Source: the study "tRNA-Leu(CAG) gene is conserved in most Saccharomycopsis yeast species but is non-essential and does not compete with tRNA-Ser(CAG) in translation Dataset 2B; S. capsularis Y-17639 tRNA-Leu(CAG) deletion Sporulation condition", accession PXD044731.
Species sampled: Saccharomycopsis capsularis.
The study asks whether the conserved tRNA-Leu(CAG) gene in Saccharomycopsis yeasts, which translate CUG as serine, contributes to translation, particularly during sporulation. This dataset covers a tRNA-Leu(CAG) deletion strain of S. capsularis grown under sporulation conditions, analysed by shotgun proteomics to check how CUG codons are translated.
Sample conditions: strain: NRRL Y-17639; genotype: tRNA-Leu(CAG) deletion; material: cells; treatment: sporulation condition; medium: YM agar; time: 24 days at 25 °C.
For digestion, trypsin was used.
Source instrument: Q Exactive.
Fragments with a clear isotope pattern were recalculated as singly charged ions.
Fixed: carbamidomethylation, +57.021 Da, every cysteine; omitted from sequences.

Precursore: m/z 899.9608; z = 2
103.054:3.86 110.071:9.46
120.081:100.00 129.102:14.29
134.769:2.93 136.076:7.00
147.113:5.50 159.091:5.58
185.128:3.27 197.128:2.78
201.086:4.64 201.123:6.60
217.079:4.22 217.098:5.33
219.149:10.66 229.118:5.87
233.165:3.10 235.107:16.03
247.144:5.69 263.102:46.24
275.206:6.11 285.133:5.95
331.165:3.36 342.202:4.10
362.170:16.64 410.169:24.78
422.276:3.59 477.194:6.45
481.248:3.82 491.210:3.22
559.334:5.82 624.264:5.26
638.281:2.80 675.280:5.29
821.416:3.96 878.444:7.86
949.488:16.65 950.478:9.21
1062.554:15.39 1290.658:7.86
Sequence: FDFVDLLAGFDHFKK
How sure: 99%
Chemical formula: C88H123N19O22 | Explained intensity: 82% | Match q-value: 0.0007 | Protein match: homoisocitrate dehydrogenase (DASC09_055680, A0AAV5QU33) | Precursor neutral mass: 1797.907 Da | Stretches of unproven order: F1-D2, V4-D5, F10-D11
Fragment annotation: immonium F (120.081), b2+ (263.102), b3+ (410.169), y8+ (949.488), DFV internal (362.170), a2+ (235.107), y9+ (1062.554), y1-H2O+ (129.102), FV-CO internal (219.149), immonium H (110.071), y7+ (878.444), DL-CO internal (201.123), DFVD internal (477.194), y2+ (275.206), HF internal (285.133), DL internal (229.118), y4+ (559.334), FV internal (247.144), y1+ (147.113), b5+ (624.264), DLL internal (342.202), y6+ (821.416), y3+ (422.276), LA internal (185.128)